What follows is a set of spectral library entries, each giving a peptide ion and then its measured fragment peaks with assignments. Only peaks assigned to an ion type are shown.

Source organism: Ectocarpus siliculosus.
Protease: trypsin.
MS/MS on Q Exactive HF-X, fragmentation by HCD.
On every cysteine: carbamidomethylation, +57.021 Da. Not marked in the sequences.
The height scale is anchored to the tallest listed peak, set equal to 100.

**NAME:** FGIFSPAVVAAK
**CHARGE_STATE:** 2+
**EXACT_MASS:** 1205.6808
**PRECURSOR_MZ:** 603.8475
84.082; 8% [immonium K-NH3]
86.097; 100% [immonium L/I]
120.081; 57% [immonium F]
129.103; 14% [y_1-H2O]
130.086; 5% [y_1-NH3]
143.118; 7% [internal GI-CO]
147.113; 14% [y_1]
169.098; 4% [internal PA]
171.113; 4% [internal GI]
177.102; 4% [a_2]
200.140; 6% [y_2-H2O]
201.124; 5% [y_2-NH3]
205.098; 26% [b_2]
233.165; 8% [internal IF-CO]
235.108; 6% [internal FS]
261.162; 4% [internal IF]
268.166; 7% [internal PAV]
289.187; 10% [y_3]
318.182; 18% [b_3]
328.212; 7% [y_7++]
355.199; 5% [internal SPAV]
367.235; 4% [internal PAVV]
388.256; 12% [y_4]
438.274; 5% [internal PAVVA]
655.415; 29% [y_7]
742.447; 25% [y_8]
889.517; 30% [y_9]
1059.621; 5% [y_11]
ID confidence: 99%

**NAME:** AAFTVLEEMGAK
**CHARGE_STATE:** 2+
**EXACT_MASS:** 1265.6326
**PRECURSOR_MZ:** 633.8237
102.055; 6% [immonium E]
115.087; 12% [a_2]
120.081; 100% [immonium F]
129.102; 16% [y_1-H2O]
130.086; 6% [y_1-NH3]
143.082; 12% [b_2]
147.113; 13% [y_1]
185.165; 5% [internal VL-CO]
201.124; 10% [y_2-NH3]
213.160; 4% [internal VL]
221.129; 10% [internal FT-CO]
231.114; 9% [internal FT-H2O]
243.132; 4% [internal LE]
249.123; 10% [internal FT]
275.172; 9% [y_3]
290.149; 7% [b_3]
373.186; 13% [b_4-H2O]
406.211; 10% [y_4]
472.255; 5% [b_5-H2O]
535.254; 8% [y_5]
553.780; 4% [y_10-H2O++]
664.296; 13% [y_6]
777.381; 31% [y_7]
876.450; 18% [y_8]
977.497; 14% [y_9]
ID confidence: 99%